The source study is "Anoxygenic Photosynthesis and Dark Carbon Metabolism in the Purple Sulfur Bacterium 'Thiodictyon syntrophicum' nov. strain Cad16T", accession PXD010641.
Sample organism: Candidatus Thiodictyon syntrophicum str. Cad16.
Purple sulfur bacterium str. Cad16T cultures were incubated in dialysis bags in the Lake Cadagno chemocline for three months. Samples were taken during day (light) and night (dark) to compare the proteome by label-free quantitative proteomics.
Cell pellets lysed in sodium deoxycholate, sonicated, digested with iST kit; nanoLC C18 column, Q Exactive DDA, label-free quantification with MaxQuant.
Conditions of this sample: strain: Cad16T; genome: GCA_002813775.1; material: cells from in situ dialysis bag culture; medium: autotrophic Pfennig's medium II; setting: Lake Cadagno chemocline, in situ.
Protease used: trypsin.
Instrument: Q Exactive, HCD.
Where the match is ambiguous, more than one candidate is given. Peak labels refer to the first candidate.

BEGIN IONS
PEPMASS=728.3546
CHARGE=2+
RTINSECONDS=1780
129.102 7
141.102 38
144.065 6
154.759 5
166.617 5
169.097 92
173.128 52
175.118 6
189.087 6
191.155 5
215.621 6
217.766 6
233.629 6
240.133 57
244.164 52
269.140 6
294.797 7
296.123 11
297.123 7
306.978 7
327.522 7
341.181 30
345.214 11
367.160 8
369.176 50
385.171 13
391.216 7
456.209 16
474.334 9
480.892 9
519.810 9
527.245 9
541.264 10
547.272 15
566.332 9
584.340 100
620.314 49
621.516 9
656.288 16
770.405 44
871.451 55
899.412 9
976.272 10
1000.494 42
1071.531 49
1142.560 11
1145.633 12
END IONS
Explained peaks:
y2 +PK	244.164
y3 +T	345.214
y6 +PAA	584.340
y8 +AD	770.405
y9 +T	871.451
y10 +E	1000.494
y11 +A	1071.531
y12 +A	1142.560
y13^2 +P	620.314
b4	385.171
b5 +A	456.209
y1-18	129.102
y6-18	566.332
y7-18^2	341.181
b3-18	296.123
b4-18	367.160
a2	189.087
internal PA-28	141.102
internal PA	169.097
internal PAA	240.133
internal PAAE	369.176
internal PAAETA	541.264
Candidates:
1) DTPAAETADPAATPK: 99%
Monoisotopic mass: 1454.6889 Da
Share of listed intensity explained: 76%
Backbone bonds with an ion: 9 of 14
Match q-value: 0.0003
Protein match: Uncharacterized protein (THSYN_15405, A0A2K8U9B9)
Position in protein: 614-628
Taxon: Candidatus Thiodictyon